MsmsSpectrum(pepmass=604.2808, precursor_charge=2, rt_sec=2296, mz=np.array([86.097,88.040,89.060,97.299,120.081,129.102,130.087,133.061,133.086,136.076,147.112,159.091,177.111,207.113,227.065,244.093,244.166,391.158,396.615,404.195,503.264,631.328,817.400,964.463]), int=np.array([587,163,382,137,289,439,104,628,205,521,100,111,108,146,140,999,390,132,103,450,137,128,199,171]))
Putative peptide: DQFWQVC[Carbamidomethyl]PK 0.99
Modified residues: carbamidomethylation on C7
Mass error: -1.8 ppm
Explained intensity: 58%
Backbone bonds with an ion: 7 of 8
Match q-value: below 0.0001
Protein: Glutamate synthase [NADPH] large chain (gltB, A0A0H3CDU5)
Location: 1480-1488
Species: Caulobacter vibrioides
Precursor neutral mass: 1206.547 Da
What each peak is:
- a1, 88.040
- imm. F, 120.081
- y1-H2O, 129.102
- y1-NH3, 130.087
- y1, 147.112
- imm. W, 159.091
- b2-NH3, 227.065
- b2, 244.093
- y2, 244.166
- b3, 391.158
- y3, 404.195
- y4, 503.264
- y5, 631.328
- y6, 817.400
- y7, 964.463

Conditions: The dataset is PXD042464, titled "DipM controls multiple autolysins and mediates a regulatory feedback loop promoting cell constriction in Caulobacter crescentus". The sample was prepared from Caulobacter vibrioides. The proteins had been digested by trypsin. MS2 spectra: HCD, acquired on Q Exactive Plus.